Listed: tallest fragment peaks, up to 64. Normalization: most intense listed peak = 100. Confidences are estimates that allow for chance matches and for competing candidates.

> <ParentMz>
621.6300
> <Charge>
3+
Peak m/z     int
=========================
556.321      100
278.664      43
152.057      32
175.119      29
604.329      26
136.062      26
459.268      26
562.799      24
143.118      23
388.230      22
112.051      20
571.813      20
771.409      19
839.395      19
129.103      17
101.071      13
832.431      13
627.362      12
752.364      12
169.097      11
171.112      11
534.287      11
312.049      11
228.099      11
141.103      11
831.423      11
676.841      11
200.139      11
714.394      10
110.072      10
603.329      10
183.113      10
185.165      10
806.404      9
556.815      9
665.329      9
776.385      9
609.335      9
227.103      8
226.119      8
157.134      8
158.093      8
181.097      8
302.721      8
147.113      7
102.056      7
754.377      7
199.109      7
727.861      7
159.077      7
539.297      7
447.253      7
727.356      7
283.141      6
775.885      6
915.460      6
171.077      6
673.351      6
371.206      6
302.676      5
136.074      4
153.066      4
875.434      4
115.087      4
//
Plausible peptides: none found
Measured neutral mass: 1861.868 Da

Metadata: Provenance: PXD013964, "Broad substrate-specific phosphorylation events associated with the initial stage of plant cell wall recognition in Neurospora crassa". The sample analysed here came from Neurospora crassa. Spectrometer: Q Exactive.